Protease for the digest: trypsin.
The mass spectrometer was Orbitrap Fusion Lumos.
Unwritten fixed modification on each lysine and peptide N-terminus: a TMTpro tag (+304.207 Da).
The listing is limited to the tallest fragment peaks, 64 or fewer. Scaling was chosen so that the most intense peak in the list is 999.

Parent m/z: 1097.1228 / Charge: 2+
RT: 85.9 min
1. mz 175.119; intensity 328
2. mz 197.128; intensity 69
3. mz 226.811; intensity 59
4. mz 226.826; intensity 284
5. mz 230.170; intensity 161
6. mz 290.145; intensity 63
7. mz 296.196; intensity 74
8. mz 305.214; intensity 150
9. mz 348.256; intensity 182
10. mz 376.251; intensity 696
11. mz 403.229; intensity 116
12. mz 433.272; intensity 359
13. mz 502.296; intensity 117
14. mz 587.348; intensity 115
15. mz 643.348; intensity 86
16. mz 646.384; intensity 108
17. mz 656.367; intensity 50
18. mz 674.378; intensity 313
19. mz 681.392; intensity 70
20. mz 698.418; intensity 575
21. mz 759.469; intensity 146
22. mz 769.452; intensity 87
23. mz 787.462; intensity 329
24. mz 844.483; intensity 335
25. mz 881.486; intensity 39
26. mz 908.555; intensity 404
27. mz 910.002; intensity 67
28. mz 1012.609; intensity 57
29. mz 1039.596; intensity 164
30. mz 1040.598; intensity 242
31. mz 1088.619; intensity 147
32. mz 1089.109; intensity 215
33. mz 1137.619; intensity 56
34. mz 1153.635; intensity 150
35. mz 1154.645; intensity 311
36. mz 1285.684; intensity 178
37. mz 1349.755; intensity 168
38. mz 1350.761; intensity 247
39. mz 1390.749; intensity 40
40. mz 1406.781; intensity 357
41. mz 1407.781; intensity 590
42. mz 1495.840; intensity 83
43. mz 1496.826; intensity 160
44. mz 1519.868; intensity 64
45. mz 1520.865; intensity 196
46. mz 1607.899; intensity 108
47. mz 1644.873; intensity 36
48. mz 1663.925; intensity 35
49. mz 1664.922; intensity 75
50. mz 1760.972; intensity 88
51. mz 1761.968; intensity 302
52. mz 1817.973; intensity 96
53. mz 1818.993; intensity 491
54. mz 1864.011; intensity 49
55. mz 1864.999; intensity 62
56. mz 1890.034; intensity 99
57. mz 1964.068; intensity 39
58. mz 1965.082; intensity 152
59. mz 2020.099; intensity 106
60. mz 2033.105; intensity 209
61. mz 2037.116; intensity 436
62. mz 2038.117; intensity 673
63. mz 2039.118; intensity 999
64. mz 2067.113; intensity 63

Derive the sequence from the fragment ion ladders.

In neutral form, the 2+ precursor at m/z 1097.1228 has a mass of 2192.231 Da.

y fragments, read from the C-terminus, starting with one water and one proton (19.018):
y1 175.119: +156.101 = R
y2 290.145: +115.026 = D
y3 403.229: +113.084 = L/I
y4 502.296: +99.067 = V
y6 698.418: +196.122 = tentatively P + V, order unknown
y8 908.555: +210.137 = tentatively L/I + P, order unknown
y9 1039.596: +131.041 = M
y10 1153.635: +114.039 = N
y12 1349.755: +196.120 = tentatively P + V, order unknown
y13 1406.781: +57.026 = G
y14 1519.868: +113.087 = L/I
y16 1663.925: +144.057 = tentatively G + S, order unknown
y17 1760.972: +97.047 = P
Remaining mass between the last y ion and MH+: 432.27 = tentatively Q, or A + G, after taking off the terminal +304.21, order unknown

b series, N-terminal end first, starting from the mass of a proton (1.007):
b1 376.251: +375.244 = A with the terminal +304.21
b2 433.272: +57.021 = G
b4 587.348: +154.076 = tentatively G + P, order unknown
b5 674.378: +87.030 = S
b6 787.462: +113.084 = L/I
b7 844.483: +57.021 = G
b9 1040.598: +196.115 = tentatively P + V, order unknown
b10 1154.645: +114.047 = N
b11 1285.684: +131.039 = M

Given the precursor mass, the b ion at 587.348 and the y ion at 1663.925 break bonds that are 57.03 apart: G

Combined: AGPGSLG[196.115 Da]NM[210.137 Da][196.122 Da]VLDR. These steps give only the mass of each gap. L is written for L/I.

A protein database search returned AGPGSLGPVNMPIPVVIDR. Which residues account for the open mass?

Gap 196.115 -> PV (196.121)
Gap 210.137 -> PI (210.137)
Gap 196.122 -> PV (196.121)
Peptide mass: 2192.231 Da (calculated).

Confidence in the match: high, 99%
Peaks accounted for: 175.119 = y1 | 197.128 = internal-PV | 290.145 = y2 | 296.196 = internal-PVV | 305.214 = whole tag | 348.256 = a1 | 376.251 = b1 | 403.229 = y3 | 433.272 = b2 | 502.296 = y4 | 587.348 = b4 | 646.384 = a5 | 656.367 = b5-H2O | 674.378 = b5 | 681.392 = y6-NH3 | 698.418 = y6 | 759.469 = a6 | 769.452 = b6-H2O | 787.462 = b6 | 844.483 = b7 | 908.555 = y8 | 1012.609 = a9 | 1039.596 = y9 | 1040.598 = b9 | 1137.619 = b10-NH3 | 1153.635 = y10 | 1154.645 = b10 | 1285.684 = b11 | 1349.755 = y12 | 1350.761 = y12 isotope | 1406.781 = y13 | 1407.781 = y13 isotope | 1519.868 = y14 | 1663.925 = y16 | 1760.972 = y17